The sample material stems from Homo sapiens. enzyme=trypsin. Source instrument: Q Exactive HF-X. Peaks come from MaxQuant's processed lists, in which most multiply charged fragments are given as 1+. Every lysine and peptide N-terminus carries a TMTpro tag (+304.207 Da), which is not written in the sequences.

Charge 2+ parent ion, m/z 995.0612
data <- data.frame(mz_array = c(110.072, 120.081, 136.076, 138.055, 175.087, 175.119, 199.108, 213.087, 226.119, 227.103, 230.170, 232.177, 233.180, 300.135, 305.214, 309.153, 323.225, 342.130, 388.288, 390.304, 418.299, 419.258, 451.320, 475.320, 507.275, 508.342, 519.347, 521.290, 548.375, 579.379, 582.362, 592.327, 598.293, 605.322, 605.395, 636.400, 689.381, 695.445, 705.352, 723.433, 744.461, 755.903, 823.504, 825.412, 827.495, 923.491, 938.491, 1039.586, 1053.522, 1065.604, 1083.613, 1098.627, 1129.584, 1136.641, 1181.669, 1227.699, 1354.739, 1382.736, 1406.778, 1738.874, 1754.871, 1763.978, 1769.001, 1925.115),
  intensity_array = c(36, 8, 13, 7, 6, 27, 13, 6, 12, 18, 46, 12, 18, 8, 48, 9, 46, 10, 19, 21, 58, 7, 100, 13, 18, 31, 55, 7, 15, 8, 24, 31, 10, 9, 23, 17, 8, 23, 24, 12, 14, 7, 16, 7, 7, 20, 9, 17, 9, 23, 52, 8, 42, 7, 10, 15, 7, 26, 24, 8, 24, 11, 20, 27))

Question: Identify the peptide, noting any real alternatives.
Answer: LTPQM(ox)FQQLMK [confident]

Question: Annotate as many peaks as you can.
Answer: 451.320 = y1; 582.362 = y2; 695.445 = y3; 823.504 = y4; 1098.627 = y6; 418.299 = b1; 519.347 = b2; 744.461 = b4; 1181.669 = y7-CH4SO; 1406.778 = y9-CH4SO; 827.495 = b5-CH4SO; 390.304 = a1; 120.081 = F immonium; 305.214 = tag ion

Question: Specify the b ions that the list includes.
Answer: b1, b2 and b4.

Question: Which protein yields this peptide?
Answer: Eukaryotic translation initiation factor 4 gamma 1 (EIF4G1, Q04637), residues 771 to 781.

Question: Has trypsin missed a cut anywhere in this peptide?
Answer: None were missed.

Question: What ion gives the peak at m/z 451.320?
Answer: m/z 451.320 is y1: the last residue (K), charge 1+.